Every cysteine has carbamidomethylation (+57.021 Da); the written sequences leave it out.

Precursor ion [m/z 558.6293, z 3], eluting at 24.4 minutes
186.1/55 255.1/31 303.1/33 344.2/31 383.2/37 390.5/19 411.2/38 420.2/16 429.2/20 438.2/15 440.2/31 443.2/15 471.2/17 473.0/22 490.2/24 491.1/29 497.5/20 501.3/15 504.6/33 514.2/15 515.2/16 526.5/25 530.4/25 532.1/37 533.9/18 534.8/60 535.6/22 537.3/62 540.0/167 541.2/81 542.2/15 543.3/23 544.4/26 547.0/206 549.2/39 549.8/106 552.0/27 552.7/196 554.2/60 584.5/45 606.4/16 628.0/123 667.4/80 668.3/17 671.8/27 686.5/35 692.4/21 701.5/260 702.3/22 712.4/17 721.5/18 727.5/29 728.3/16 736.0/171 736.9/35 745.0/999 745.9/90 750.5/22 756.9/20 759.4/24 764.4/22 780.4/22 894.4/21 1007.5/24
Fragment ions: y2 = 303.1, y3 = 440.2, y4 = 554.2, y5 = 667.4, y9(2+) = 534.8, y10(2+) = 584.5, y11(2+) = 628.0, y12(2+) = 701.5, y13(2+) = 745.0, y14(3+) = 540.0, b2 = 186.1, b10 = 1007.5, b13(2+) = 686.5, b14(2+) = 750.5, y13-18(2+) = 736.0, b3-18 = 255.1, b5-17 = 490.2, p-18(3+) = 552.7, y5 isotope = 668.3
Plausible peptides: {"GKSFSVSSNLINHQR": 0.99}
Mods: none
Elemental formula: C71H116N24O23
Monoisotopic mass: 1672.8645 Da
Intensity explained: 62%
Bond coverage: 11 of 14
Measured neutral mass: 1672.866 Da
Cleavage: one end was not made by the enzyme

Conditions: The sample: run type: standard; material: synthetic tryptic peptide pool. Acquisition details: instrument Orbitrap Fusion ETD, fragmentation CID. MS2 resolution: low (0.5 m/z tolerance). Material: synthetic peptides.